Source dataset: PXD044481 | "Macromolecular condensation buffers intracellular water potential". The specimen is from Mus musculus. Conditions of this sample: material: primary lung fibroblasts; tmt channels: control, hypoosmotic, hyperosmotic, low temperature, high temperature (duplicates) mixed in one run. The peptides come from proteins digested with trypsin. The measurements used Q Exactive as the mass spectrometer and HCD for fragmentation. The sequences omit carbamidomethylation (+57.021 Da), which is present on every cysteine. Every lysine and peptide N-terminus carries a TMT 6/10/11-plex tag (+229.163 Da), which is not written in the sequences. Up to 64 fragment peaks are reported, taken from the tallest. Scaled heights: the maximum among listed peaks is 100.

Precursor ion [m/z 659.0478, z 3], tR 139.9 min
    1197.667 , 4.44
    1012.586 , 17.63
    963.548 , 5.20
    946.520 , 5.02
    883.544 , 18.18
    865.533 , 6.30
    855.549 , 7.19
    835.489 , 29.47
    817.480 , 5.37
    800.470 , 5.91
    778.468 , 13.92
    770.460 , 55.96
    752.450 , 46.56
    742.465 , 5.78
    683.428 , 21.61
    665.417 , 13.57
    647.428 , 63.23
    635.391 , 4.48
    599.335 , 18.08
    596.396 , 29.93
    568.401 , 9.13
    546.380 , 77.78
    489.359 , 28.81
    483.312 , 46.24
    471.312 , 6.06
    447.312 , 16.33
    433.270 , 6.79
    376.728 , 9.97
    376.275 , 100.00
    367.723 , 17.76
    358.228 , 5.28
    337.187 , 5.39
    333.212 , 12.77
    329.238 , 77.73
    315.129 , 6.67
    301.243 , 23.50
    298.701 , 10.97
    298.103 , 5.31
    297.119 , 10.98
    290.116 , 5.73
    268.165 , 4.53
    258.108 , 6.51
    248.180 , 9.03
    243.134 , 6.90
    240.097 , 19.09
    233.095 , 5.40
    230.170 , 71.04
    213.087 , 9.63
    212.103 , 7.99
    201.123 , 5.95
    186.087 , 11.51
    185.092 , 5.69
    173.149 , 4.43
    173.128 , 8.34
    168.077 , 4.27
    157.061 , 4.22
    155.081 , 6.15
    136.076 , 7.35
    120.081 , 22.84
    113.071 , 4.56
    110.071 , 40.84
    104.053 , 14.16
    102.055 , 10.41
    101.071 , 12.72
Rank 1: VPGISSIEQGMTGLK [very high, 99%]
PTMs: only the fixed ones
Molecular formula: C81[13C]8H153N19[15N]2O26S
Monoisotopic mass: 1974.1225 Da
Share of listed intensity explained: 79%
Cleavages seen: 13 of 14
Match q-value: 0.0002
Protein's organism: Mus musculus
Observed mass: 1974.122 Da
Ion assignments: 376.275 (y1 +K), 489.359 (y2 +L), 546.380 (y3 +G), 647.428 (y4 +T), 778.468 (y5 +M), 835.489 (y6 +G), 963.548 (y7 +Q), 329.238 (b1 +V), 483.312 (b3 +PG), 596.396 (b4 +I), 683.428 (b5 +S), 770.460 (b6 +S), 883.544 (b7 +I), 1012.586 (b8 +E), 1197.667 (b10 +QG), 817.480 (y6-H2O), 946.520 (y7-NH3), 665.417 (b5-H2O), 752.450 (b6-H2O), 865.533 (b7-H2O), 301.243 (a1), 568.401 (a4), 742.465 (a6), 855.549 (a7), 155.081 (PG internal), 173.128 (IS-CO internal), 186.087 (QG internal), 201.123 (IS internal), 233.095 (MT internal), 240.097 (EQ-H2O internal), 243.134 (IE internal), 258.108 (EQ internal), 268.165 (PGI internal), 290.116 (GMT internal), 297.119 (EQG-H2O internal), 315.129 (EQG internal), 101.071 (Imm-Q), 102.055 (Imm-E), 104.053 (Imm-M), 230.170 (cleaved tag)